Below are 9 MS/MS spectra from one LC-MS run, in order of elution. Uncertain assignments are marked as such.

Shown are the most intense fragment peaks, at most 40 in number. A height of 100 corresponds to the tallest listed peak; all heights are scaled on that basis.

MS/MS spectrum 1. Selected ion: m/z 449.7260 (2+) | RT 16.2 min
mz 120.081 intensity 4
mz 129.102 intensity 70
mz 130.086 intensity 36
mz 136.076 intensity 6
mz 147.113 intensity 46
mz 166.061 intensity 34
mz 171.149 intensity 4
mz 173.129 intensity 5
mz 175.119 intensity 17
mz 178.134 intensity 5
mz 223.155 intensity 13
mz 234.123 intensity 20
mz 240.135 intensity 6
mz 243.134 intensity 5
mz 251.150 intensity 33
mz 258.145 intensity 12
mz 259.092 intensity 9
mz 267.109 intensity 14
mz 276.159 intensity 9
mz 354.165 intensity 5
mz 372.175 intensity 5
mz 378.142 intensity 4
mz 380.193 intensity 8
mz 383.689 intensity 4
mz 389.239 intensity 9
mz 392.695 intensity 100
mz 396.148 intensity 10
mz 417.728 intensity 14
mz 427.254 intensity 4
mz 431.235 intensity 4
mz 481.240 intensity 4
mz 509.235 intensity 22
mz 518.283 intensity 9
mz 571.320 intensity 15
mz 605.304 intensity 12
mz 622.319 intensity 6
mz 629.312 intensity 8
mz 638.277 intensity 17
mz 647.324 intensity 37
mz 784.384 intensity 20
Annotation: {"y1": 147.113, "b5": 605.304, "y1-H2O": 129.102, "y1-NH3": 130.086, "prec-CH4SO 2+": 417.728, "immonium Y": 136.076}
Candidates, best first:
  RVYGEM(ox)K	90%
Source protein: Amidohydrolase, imidazolonepropionase (Ferpe_0662, H9UB97)
Species: Fervidobacterium pennivorans
Measured neutral mass: 897.437 Da
Another precursor seems to contribute: IHEELEK (2+), giving b2 251.150, b3 380.193, y3 389.239, b4 509.235, y4 518.283, b5 622.319, y5 647.324, y6 784.384

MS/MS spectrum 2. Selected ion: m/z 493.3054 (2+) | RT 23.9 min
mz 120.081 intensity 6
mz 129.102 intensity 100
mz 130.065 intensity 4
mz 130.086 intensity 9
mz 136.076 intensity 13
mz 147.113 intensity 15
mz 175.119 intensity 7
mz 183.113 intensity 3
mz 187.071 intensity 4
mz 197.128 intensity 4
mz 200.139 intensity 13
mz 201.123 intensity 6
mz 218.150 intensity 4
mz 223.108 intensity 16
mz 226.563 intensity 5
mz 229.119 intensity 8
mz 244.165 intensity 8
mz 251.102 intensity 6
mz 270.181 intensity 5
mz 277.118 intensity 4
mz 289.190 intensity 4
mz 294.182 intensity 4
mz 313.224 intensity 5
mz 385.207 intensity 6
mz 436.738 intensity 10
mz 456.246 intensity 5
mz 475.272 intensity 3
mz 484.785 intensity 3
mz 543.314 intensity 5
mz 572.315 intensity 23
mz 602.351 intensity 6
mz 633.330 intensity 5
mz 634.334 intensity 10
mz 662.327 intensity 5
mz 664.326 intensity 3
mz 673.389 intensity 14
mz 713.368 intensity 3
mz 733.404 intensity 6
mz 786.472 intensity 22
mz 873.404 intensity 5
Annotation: {"y1": 147.113, "y2": 218.150, "y3": 289.190, "y6": 602.351, "y7": 673.389, "y8": 786.472, "b2": 200.139, "b3": 313.224, "y1-H2O": 129.102, "y1-NH3": 130.086, "y2-NH3": 201.123, "b2-NH3": 183.113, "int. LAAE": 385.207}
Candidates, best first:
  AKLAAELAAK	99%
Source protein: Large-conductance mechanosensitive channel (Ferpe_1678, H9UDZ3)
Species: Fervidobacterium pennivorans
Measured neutral mass: 984.596 Da

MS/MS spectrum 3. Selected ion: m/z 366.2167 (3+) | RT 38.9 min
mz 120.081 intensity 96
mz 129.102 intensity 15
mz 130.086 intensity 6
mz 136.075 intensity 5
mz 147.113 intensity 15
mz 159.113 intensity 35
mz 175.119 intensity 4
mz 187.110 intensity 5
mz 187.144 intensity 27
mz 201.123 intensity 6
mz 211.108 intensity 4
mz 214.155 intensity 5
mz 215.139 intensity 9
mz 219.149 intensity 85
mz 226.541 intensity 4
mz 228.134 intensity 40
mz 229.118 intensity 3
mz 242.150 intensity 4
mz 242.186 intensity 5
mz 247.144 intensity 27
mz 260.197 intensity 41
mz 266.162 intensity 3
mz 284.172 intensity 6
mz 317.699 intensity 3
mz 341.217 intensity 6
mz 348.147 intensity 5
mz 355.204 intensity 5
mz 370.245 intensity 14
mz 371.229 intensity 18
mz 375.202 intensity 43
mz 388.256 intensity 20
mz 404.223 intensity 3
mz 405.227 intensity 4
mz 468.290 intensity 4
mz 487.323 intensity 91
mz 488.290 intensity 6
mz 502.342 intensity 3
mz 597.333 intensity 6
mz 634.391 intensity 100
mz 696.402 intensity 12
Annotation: {"y1": 147.113, "y2": 284.172, "y3": 355.204, "y4": 468.290, "y5": 597.333, "y6": 696.402, "b2": 187.110, "y1-H2O": 129.102, "y1-NH3": 130.086, "y2-H2O": 266.162, "a2": 159.113}
Candidates, best first:
  SVTLVEIAHK	90%
Source protein: NAD(FAD)-dependent dehydrogenase (Ferpe_0559, H9UB01)
Species: Fervidobacterium pennivorans
Measured neutral mass: 1095.628 Da

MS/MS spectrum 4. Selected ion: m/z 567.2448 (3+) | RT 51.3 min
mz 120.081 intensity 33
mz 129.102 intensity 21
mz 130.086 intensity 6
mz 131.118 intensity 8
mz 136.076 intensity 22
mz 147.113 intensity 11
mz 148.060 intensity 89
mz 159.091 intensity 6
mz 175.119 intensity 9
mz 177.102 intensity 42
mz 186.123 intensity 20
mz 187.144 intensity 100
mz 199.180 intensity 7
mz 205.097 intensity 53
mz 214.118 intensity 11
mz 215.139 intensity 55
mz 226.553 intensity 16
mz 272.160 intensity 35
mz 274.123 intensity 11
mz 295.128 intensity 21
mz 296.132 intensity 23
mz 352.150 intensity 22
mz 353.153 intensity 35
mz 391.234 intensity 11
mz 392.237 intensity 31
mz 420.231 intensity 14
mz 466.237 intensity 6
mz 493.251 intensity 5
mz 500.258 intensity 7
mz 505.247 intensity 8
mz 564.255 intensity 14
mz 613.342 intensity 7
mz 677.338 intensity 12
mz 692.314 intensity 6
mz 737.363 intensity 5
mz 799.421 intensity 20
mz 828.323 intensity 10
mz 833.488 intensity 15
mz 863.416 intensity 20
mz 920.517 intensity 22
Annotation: {"y1": 147.113, "y3 2+": 205.097, "y6": 692.314, "y1-H2O": 129.102, "y1-NH3": 130.086, "b7-NH3": 828.323, "immonium Y": 136.076, "immonium W": 159.091}
Candidates, best first:
  QSGRWDDYGPEMMK	60%
Measured neutral mass: 1698.713 Da

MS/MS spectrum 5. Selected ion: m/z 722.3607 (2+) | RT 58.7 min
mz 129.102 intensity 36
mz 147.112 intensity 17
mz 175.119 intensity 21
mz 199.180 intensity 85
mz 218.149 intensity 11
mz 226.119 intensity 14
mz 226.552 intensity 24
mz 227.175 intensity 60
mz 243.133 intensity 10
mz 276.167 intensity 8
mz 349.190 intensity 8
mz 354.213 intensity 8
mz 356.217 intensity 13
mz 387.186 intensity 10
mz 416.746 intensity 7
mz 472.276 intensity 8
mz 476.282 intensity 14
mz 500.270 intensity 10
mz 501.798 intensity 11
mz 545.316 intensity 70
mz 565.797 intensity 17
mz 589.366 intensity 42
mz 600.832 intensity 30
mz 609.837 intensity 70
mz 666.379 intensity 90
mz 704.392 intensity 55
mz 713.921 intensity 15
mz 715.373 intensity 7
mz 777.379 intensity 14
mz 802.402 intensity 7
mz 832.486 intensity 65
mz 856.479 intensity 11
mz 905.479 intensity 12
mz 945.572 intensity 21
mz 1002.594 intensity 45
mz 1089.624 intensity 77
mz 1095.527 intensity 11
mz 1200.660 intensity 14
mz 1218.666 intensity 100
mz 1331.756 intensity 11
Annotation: {"y1": 147.112, "y2": 218.149, "y3": 349.190, "y7": 777.379, "y8": 905.479, "y10 2+": 565.797, "b10": 1095.527, "y1-H2O": 129.102}
Candidates, best first:
  (pyro)-QTTPQKAIEDMAK	90%
Source protein: Carbohydrate ABC transporter substrate-binding protein, CUT1 family (Ferpe_0504, H9UAU9)
Species: Fervidobacterium pennivorans
Measured neutral mass: 1442.707 Da

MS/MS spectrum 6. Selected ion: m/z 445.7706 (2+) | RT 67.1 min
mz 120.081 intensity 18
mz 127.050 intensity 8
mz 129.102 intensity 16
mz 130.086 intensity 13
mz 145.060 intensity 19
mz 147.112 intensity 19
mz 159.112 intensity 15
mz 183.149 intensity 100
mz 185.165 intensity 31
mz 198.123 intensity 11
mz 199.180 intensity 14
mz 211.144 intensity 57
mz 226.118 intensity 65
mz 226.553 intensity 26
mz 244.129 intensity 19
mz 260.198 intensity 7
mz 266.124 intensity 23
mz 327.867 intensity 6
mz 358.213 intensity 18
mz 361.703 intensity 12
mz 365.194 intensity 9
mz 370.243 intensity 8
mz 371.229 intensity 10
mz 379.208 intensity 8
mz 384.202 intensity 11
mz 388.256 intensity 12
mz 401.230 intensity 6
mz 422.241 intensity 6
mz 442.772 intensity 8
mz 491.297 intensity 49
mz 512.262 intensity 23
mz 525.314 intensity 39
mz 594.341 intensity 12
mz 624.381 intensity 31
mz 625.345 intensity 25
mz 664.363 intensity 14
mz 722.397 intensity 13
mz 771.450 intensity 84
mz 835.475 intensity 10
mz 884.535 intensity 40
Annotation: {"y1": 147.112, "y4": 422.241, "y6": 664.363, "y1-H2O": 129.102, "y1-NH3": 130.086, "a2": 199.180, "immonium F": 120.081}
Candidates, best first:
  LLLEFGAK	90%
Source protein: Malic enzyme (Ferpe_0524, H9UAW9)
Species: Fervidobacterium pennivorans
Measured neutral mass: 889.527 Da
Another precursor seems to contribute: GSVIPLFVHQIK (3+), giving b2 145.060, b3 244.129, y2 260.198, y3 388.256, y4 525.314, y5 624.381, y6 771.450, y7 884.535

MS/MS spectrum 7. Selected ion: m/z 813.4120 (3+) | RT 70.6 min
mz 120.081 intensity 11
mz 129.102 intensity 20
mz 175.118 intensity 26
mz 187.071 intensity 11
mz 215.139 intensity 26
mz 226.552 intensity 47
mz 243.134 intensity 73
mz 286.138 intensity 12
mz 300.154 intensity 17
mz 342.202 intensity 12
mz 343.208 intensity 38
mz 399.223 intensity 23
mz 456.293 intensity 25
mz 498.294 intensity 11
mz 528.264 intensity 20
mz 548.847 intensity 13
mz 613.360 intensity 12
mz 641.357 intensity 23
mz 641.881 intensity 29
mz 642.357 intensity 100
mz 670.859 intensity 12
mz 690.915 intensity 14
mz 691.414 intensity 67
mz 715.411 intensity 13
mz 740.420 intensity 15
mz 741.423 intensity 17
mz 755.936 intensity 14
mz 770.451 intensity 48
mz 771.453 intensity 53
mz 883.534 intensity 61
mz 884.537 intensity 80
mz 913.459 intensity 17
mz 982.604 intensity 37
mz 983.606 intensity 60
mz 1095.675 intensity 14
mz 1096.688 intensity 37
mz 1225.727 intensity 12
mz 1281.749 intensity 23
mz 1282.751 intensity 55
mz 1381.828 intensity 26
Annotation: {"y1": 175.118, "y6": 715.411, "y12 2+": 670.859, "y16 2+": 913.459, "y4-NH3": 498.294, "immonium F": 120.081}
Candidates, best first:
  EAEGLIHSNFPGDLDKAEQIVR	45%
  EAEGLIHSNFPGDLDKAEQLVR	15%
Mass alone cannot separate the I and L versions.
Measured neutral mass: 2437.214 Da

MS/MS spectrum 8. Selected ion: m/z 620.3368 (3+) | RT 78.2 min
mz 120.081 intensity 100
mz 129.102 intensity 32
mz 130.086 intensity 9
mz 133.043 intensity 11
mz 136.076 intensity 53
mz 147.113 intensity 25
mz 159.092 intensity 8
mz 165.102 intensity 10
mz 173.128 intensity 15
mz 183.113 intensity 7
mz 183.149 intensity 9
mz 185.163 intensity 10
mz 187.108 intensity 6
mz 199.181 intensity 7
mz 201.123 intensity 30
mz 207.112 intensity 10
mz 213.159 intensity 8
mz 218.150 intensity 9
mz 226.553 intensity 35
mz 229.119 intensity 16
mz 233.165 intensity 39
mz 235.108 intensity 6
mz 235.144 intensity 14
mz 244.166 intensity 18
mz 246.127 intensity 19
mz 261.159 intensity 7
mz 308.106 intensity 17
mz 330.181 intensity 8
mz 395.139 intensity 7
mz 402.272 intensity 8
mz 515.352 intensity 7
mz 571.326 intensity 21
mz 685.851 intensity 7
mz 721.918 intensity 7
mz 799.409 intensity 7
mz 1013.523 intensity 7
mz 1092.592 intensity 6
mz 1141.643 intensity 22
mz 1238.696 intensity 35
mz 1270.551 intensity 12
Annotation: {"y1": 147.113, "y10": 1141.643, "y10 2+": 571.326, "y11": 1238.696, "b2": 201.123, "y1-H2O": 129.102, "y1-NH3": 130.086, "b2-H2O": 183.113, "b3-H2O": 330.181, "a2": 173.128, "int. SFC(cam)": 395.139, "immonium F": 120.081, "immonium C(cam)": 133.043}
Candidates, best first:
  LSFC(cam)LPPEEKIIEGVK	90%
Source protein: Transcriptional regulator with HTH domain and aminotransferase domain (Ferpe_0343, H9UAE1)
Species: Fervidobacterium pennivorans
Measured neutral mass: 1857.989 Da

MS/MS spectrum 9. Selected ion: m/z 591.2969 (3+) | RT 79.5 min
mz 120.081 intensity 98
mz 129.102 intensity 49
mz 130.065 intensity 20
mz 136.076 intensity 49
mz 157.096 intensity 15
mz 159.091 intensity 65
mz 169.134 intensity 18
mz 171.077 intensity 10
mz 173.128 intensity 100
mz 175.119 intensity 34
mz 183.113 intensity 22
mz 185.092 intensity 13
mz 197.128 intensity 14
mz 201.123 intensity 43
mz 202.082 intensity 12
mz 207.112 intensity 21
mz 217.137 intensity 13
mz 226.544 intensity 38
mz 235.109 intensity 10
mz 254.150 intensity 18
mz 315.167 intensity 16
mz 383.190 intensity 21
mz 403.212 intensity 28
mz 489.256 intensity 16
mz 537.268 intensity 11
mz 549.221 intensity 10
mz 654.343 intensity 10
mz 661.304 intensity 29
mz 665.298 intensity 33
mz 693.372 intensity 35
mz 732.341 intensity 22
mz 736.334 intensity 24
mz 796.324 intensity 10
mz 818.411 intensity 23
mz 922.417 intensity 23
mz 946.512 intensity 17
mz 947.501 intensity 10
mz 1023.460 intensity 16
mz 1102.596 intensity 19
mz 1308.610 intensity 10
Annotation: {"y1": 175.119, "y3": 489.256, "y5": 661.304, "y6": 732.341, "b2": 201.123, "b7": 654.343, "b2-H2O": 183.113, "b3-H2O": 254.150, "a2": 173.128, "int. PVGE": 383.190, "immonium W": 159.091}
Candidates, best first:
  LSAPVGEVTWAGDWQR	90%
Source protein: ABC-type dipeptide transport system, periplasmic component (Ferpe_0409, H9UAK6)
Species: Fervidobacterium pennivorans
Measured neutral mass: 1770.869 Da

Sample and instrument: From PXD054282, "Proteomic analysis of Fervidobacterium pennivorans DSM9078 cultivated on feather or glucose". The sample was taken from Fervidobacterium pennivorans DSM 9078. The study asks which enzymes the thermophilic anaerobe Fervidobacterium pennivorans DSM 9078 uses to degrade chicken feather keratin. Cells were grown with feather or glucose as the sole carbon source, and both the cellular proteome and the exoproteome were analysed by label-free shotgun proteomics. Recorded for this sample: strain: DSM 9078; genome: CP003260. Protein cleavage by trypsin. For these measurements the instrument was Orbitrap Exploris 480.